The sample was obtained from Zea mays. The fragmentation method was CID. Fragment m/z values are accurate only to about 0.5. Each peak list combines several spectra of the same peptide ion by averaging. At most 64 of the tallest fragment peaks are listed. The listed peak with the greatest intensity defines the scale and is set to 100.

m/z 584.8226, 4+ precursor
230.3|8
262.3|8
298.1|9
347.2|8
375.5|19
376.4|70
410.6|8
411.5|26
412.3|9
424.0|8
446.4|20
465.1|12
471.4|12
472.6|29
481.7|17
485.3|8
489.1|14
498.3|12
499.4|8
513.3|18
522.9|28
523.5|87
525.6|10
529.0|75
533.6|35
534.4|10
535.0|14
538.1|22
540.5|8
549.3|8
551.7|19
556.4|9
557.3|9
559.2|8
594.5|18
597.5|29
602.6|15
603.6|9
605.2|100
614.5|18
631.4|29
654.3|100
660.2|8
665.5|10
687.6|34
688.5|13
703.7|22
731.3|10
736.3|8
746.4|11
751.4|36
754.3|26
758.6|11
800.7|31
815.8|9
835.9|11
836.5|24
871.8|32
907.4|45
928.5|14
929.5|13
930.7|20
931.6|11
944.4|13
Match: (+229.16)-TC(+57.02)PSAESLVQQAVAAAFK(+229.16), 0.99
Modified residues: a TMT 6/10/11-plex tag on the N-terminus, carbamidomethylation on C2 and a TMT 6/10/11-plex tag on K18; Formula: C97[13C]8H172N24[15N]2O31S; Share of listed intensity explained: 26%; Backbone bonds with an ion: 7 of 17
Assigned peaks:
523.5 y2
376.4 y1
907.4 b16++
751.4 b12++
871.8 b15++
631.4 y10++
836.5 b14++
594.5 y3
746.4 b5
665.5 y4